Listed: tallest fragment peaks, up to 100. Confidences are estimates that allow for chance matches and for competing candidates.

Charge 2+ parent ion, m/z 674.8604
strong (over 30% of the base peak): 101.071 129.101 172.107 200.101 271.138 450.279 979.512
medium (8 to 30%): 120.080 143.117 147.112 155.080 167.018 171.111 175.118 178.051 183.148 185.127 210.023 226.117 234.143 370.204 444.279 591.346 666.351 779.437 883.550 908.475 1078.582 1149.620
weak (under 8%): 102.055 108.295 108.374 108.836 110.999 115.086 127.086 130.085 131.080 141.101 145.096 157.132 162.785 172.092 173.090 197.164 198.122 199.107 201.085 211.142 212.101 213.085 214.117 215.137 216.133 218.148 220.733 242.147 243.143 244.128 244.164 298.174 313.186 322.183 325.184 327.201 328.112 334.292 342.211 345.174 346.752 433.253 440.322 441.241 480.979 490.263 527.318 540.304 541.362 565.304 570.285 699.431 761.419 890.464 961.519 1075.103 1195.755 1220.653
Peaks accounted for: 101.071 a1+, 102.055 Imm-E, 120.080 Imm-F, 143.117 internal AV-CO, 171.111 internal AV, 172.107 a2+, 173.090 internal AE-CO, 175.118 y1+, 200.101 b2+, 201.085 internal AE, 215.137 internal LT, 216.133 internal DK-CO, 242.147 internal AAV, 243.143 a3+, 244.128 internal DK, 271.138 b3+, 313.186 internal AAVA, 322.183 y2+, 342.211 a4+, 345.174 internal TDK, 370.204 b4+, 433.253 y3-NH3+, 441.241 b5+, 450.279 y3+, 490.263 y8++, 565.304 y4+, 570.285 b6+, 666.351 y5+, 761.419 y6-H2O+, 779.437 y6+, 890.464 y7-H2O+, 908.475 y7+, 979.512 y8+, 1078.582 y9+, 1149.620 y10+, 1220.653 y11+
Matches:
- [Carbamidomethyl]-AAAVAELTDKFR	highly likely
Elemental formula: C59H97N17O19 | Calculated mass: 1347.7147 Da | Cleavages seen: 11 of 11 | Protein match: Large ribosomal subunit protein uL10 (rplJ, P41103) | Order not shown by the fragments: none

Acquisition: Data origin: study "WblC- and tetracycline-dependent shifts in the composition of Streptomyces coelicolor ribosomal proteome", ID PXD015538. Organism of origin: Streptomyces coelicolor A3(2). The study tests whether the antibiotic-responsive transcription factor WblC (WhiB7) changes the protein composition of ribosomes during tetracycline stress in Streptomyces coelicolor. 70S ribosome fractions from untreated wild type, tetracycline-treated wild type and tetracycline-treated ΔwblC cells were compared by label-free quantitative proteomics. Sample details: strain: A3(2); material: 70S ribosome fraction; genotype: wild type; treatment: untreated. Cleaved with trypsin. Tandem mass spectra were obtained on Q Exactive by means of HCD fragmentation.